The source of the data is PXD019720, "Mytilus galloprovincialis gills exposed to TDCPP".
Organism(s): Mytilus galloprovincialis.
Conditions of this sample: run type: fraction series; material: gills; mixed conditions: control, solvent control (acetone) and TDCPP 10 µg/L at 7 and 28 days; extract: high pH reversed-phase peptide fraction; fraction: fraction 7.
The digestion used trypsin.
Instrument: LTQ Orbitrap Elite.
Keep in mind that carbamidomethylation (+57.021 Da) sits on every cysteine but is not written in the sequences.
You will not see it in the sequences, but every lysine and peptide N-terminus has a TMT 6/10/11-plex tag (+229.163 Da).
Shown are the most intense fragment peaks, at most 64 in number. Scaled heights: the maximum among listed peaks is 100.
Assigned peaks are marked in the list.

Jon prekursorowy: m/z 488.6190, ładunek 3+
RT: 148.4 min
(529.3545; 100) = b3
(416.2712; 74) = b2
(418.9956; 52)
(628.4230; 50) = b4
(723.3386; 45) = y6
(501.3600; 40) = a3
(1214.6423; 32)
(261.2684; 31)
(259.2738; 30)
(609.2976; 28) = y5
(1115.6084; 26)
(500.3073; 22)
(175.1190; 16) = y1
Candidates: {"VSLVLNSEAFR": "firm, 99%"}
Chemical formula: C63[13C]4H111N16[15N]O19
Theoretical neutral mass: 1462.8347 Da
Mass error: +0.3 ppm
Bond coverage: 6 of 10
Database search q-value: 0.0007
Protein: Adducin (MGAL_10B092214, A0A8B6HF54)
Protein positions: 50-60
Order not fixed by the main ion series: V1-S2, S7-F10